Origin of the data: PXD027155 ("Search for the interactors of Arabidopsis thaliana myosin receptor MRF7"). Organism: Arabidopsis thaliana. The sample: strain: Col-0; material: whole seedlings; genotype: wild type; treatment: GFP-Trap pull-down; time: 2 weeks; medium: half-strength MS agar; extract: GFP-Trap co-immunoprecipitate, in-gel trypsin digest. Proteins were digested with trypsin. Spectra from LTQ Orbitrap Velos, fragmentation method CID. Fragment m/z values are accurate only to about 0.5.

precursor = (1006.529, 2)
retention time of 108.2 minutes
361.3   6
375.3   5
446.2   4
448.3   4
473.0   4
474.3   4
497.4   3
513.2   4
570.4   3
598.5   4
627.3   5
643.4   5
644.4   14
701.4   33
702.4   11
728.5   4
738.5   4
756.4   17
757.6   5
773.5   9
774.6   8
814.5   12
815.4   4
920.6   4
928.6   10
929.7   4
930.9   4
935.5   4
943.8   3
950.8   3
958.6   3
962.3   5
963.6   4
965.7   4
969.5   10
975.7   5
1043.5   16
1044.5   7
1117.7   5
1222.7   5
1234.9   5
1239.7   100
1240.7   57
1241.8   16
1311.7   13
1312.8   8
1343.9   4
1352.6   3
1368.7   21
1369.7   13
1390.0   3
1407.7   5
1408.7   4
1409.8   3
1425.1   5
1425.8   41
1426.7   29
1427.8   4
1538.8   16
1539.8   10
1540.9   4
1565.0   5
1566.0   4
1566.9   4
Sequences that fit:
* IFNVLGEPVDNLGPVD(+57.02)TR	70%
* another sequence or form	30%
Matched peaks:
361.3   6 = none
375.3   5 = b3+
446.2   4 = none
448.3   4 = y3+
473.0   4 = none
474.3   4 = b4+
497.4   3 = none
513.2   4 = none
570.4   3 = b5-NH3+
598.5   4 = none
627.3   5 = none
643.4   5 = none
644.4   14 = y5+ or b6+
701.4   33 = y6+
702.4   11 = y6+ isotope
728.5   4 = none
738.5   4 = none
756.4   17 = b7-NH3+
757.6   5 = b7-NH3+ isotope
773.5   9 = b7+
774.6   8 = none
814.5   12 = y7+
815.4   4 = y7+ isotope
920.6   4 = none
928.6   10 = y8+
929.7   4 = y8+ isotope
930.9   4 = none
935.5   4 = none
943.8   3 = none
950.8   3 = none
958.6   3 = none
962.3   5 = none
963.6   4 = none
965.7   4 = none
969.5   10 = b9+
975.7   5 = none
1043.5   16 = y9+
1044.5   7 = y9+ isotope
1117.7   5 = none
1222.7   5 = y11-NH3+
1234.9   5 = none
1239.7   100 = y11+
1240.7   57 = y11+ isotope
1241.8   16 = none
1311.7   13 = b12+
1312.8   8 = b12+ isotope
1343.9   4 = none
1352.6   3 = none
1368.7   21 = y12+ or b13+
1369.7   13 = none
1390.0   3 = none
1407.7   5 = y13-H2O+
1408.7   4 = none
1409.8   3 = none
1425.1   5 = none
1425.8   41 = y13+
1426.7   29 = y13+ isotope
1427.8   4 = none
1538.8   16 = y14+
1539.8   10 = y14+ isotope
1540.9   4 = none
1565.0   5 = b15+
1566.0   4 = b15+ isotope
1566.9   4 = none